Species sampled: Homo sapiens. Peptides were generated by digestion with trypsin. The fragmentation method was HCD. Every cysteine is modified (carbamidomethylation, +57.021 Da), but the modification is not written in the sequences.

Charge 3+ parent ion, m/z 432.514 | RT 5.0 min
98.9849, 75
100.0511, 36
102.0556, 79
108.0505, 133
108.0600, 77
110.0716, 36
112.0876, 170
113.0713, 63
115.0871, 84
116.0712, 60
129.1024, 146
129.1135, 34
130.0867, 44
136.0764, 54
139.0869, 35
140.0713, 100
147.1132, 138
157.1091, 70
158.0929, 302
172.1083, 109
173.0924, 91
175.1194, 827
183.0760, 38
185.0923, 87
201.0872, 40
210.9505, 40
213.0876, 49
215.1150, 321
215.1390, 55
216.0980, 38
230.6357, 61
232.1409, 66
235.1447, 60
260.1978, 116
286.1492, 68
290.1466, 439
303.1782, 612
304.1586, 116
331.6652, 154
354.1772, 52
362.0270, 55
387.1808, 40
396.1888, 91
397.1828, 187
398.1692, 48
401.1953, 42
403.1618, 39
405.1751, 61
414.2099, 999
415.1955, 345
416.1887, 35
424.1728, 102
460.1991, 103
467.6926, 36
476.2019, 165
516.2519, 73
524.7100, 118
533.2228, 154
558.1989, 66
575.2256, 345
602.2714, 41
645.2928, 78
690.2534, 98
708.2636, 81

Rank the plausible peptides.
{"ETNCESDRER": "confident, 99%"}

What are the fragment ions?
m/z 102.0556: a1
m/z 112.0876: immonium R-NH3
m/z 129.1135: immonium R
m/z 157.1091: y1-H2O
m/z 158.0929: y1-NH3
m/z 175.1194: y1
m/z 213.0876: b2-H2O
m/z 230.6357: y3^2
m/z 286.1492: y2-H2O
m/z 304.1586: y2
m/z 331.6652: y5^2
m/z 387.1808: y6-H2O^2
m/z 396.1888: y6^2
m/z 467.6926: y7-NH3^2
m/z 476.2019: y7^2
m/z 524.7100: y8-NH3^2
m/z 533.2228: y8^2
m/z 645.2928: y5-NH3
Probable co-eluting peptide: RGMDDDR/2 at m/z 432.68, with y2 290.1466, y3 405.1751, b4 460.1991, b5 575.2256, b6 690.2534, y6 708.2636